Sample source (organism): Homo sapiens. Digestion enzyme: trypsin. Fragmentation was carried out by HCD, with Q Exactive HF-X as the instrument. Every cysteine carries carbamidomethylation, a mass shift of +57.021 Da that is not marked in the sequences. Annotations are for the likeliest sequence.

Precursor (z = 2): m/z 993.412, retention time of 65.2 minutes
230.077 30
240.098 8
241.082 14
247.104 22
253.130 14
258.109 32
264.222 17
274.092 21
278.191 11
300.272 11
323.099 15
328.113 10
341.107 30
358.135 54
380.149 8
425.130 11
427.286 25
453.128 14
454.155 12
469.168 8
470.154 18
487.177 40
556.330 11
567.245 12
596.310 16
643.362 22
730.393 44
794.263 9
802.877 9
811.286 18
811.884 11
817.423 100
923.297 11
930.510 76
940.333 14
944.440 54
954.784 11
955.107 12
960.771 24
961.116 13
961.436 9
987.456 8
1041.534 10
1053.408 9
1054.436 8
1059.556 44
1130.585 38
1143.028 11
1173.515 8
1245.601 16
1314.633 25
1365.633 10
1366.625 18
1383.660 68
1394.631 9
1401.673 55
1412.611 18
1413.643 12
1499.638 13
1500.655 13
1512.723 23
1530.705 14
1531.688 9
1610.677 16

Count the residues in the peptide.
17 amino acid residues.

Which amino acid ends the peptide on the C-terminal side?
Lysine (K)

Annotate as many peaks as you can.
y(7) at 817.42, y(8) at 930.51, y(13)-H3PO4 at 1401.67, b(3) at 358.14, y(9) at 1059.56, y(6) at 730.39, b(4) at 487.18, y(10) at 1130.59, internal QE at 258.11, b(3)-NH3 at 341.11, b(2) at 230.08, y(12)-H3PO4 at 1314.63, y(3) at 427.29, y(5) at 643.36, b(4)-NH3 at 470.15, y(12) at 1412.61, y(2) at 264.22, y(14)-H2O at 1610.68, y(11) at 1245.60, y(14)-H3PO4 at 1530.71, y(13) at 1499.64, y(4) at 556.33, y(9)-H2O at 1041.53, internal QE-H2O at 240.10, b(4)-H2O at 469.17

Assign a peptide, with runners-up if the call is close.
1. DNQESS[+79.9663]DAELSSSEYIK[+4.0251] (99%)

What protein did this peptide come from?
Chromosome alignment-maintaining phosphoprotein 1 (CHAMP1, Q96JM3), residues 622 to 638.

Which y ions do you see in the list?
y2, y3, y4, y5, y6, y7, y8, y9, y10, y11, y12 and y13.

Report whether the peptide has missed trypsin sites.
None were missed.